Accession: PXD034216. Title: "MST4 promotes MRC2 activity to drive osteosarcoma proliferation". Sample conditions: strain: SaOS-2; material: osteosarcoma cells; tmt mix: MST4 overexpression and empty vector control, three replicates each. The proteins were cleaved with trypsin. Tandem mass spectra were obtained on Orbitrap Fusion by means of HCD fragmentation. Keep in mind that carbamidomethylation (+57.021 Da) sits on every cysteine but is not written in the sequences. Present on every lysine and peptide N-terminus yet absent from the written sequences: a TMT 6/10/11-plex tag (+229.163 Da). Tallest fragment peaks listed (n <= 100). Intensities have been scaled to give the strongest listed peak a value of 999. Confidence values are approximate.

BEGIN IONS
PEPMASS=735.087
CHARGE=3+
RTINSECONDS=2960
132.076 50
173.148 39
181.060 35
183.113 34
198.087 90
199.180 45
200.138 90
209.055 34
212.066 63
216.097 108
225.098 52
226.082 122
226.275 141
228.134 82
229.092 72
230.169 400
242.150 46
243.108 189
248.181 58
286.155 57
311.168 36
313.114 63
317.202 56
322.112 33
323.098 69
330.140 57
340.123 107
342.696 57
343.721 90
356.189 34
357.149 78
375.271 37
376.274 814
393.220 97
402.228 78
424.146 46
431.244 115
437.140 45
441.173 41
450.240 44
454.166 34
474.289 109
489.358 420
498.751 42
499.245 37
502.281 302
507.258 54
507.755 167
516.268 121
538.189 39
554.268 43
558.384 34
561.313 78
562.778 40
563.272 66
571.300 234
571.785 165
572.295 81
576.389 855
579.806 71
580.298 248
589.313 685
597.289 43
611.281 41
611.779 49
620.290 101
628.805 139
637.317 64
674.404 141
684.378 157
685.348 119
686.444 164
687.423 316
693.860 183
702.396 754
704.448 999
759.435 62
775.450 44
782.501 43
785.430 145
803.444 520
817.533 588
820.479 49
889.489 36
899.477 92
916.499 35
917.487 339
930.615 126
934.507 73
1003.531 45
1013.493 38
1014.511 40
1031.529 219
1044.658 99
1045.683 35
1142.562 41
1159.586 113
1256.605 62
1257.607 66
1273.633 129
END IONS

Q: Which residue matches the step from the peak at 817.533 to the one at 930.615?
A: Peak-to-peak difference 113.082; matches leucine or isoleucine (L/I), residue mass 113.084.

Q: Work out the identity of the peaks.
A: 376.27: y1 | 489.36: y2 | 576.39: y3 | 704.45: y4 | 817.53: y5 | 930.62: y6 | 1044.66: y7 | 317.20: b1 | 431.24: b2 | 502.28: b3 | 589.31: b4 | 702.40: b5 | 803.44: b6 | 917.49: b7 | 1031.53: b8 | 1159.59: b9 | 1273.63: b10 | 558.38: y3-H2O | 686.44: y4-H2O | 687.42: y4-NH3 | 343.72: y4-H2O(2+) | 571.30: b4-H2O | 785.43: b6-H2O | 899.48: b7-H2O | 1014.51: b8-NH3 | 1142.56: b9-NH3 | 1256.61: b10-NH3 | 474.29: a3 | 674.40: a5 | 775.45: a6 | 889.49: a7 | 1003.53: a8 | 198.09: int(TN-H2O) | 200.14: int(NL-CO) | 216.10: int(TN) | 228.13: int(NL) | 229.09: int(NN) | 242.15: int(IQ) | 243.11: int(NQ) | 330.14: int(TNN) | 356.19: int(QNL) | 357.15: int(NNQ) | 230.17: tag ion | 1257.61: b10-NH3 isotope

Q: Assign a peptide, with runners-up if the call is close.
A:
1) SNASLTNNQNLIQSLK, 99%

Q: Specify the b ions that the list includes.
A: b1, b2, b3, b4, b5, b6, b7, b8, b9 and b10.

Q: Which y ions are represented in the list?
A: y1, y2, y3, y4, y5, y6 and y7.